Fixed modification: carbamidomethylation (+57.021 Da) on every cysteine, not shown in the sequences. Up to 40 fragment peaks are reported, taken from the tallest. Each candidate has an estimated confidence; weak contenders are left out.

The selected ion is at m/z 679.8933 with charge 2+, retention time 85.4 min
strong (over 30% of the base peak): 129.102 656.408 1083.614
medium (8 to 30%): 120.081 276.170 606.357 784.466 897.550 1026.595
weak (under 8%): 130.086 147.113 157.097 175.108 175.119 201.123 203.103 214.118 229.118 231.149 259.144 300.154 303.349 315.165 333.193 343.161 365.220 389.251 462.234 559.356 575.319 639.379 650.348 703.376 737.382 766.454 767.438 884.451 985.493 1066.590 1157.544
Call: FKGELQPGITLR (near certain)
Formula: C62H103N17O17 | Intensity explained: 69% | Backbone bonds with an ion: 9 of 11 | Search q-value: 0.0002 | Protein match: Aconitate hydratase B (acnB, B9L6J0) | Protein positions: 530-541 | Measured neutral mass: 1357.772 Da
Explained peaks:
1083.61,y_10
656.41,y_6
897.55,y_8
784.47,y_7
606.36,y_11++
276.17,b_2
1026.60,y_9
120.08,imm F
175.12,y_1
703.38,b_6
575.32,b_5
389.25,y_3
639.38,y_6-NH3
462.23,b_4
259.14,b_2-NH3
766.45,y_7-H2O
767.44,y_7-NH3
333.19,b_3
559.36,y_5
1066.59,y_10-NH3
300.15,internal GEL
315.17,internal KGE

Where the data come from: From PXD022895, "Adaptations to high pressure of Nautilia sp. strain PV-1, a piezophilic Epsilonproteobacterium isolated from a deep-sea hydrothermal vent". The origin of the sample is Nautilia sp. PV-1. Sample details: strain: PV-1; material: cells; genome: NZ_CP026530. Digestion: trypsin. Instrument = Q Exactive HF.